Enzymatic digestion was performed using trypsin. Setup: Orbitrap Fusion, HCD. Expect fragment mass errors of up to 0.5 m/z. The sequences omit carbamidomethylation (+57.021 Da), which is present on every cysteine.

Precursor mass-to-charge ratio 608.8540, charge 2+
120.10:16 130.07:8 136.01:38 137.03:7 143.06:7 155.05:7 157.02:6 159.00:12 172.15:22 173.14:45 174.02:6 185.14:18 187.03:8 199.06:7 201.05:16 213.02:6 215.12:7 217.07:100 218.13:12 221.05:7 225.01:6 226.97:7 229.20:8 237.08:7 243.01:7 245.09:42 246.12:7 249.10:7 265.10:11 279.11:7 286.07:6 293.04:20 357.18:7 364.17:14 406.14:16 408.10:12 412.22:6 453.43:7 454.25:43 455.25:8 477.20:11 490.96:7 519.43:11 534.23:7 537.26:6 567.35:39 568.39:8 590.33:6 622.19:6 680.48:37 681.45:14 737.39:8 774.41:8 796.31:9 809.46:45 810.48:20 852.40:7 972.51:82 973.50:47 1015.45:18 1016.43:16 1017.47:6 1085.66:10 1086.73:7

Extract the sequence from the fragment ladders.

At charge 2+, a precursor m/z of 608.8540 gives a neutral mass of 1215.693 Da.

y ladder (C-terminus first), start = water + proton (19.018):
y(n) 185.14: +166.12 = a gap, left open
y(n) 454.25: +269.11 = a gap consistent with L/I + R
y(n) 567.35: +113.10 = L/I
y(n) 680.48: +113.13 = L/I
y(n) 809.46: +128.98 = E
y(n) 972.51: +163.05 = Y
y(n) 1085.66: +113.15 = L/I
Remaining mass between the last y ion and MH+: 131.04 = M

Starting from a proton (1.007), the b series reads from the N-terminus:
b2 245.09: +244.08 = a gap consistent with D + E, or F + P, or L/I + M, or M(+15.99) + P
b3 408.10: +163.01 = Y
b4 537.26: +129.16 = E

From these steps alone: MLYELL[gap 269.11][gap 166.12]. Mass does not tell L from I, so L stands for either.

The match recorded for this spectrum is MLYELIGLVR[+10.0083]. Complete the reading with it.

Gap 269.11 -> GLV (269.174)
Gap 166.12 -> R[+10.0083] (166.109)
The whole peptide comes to 1215.692 Da, against 1215.693 measured.

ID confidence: secure
Peak labels: a2 = 217.07, y8 = 972.51, y8 isotope = 973.50, y7 = 809.46, y4 = 454.25, b2 = 245.09, y5 = 567.35, imm. Y = 136.01, y6 = 680.48, y7 isotope = 810.48, y1 = 185.14, y6 isotope = 681.45, b3 = 408.10, y9 = 1085.66, y5 isotope = 568.39, y4 isotope = 455.25, y9 isotope = 1086.73, b4 = 537.26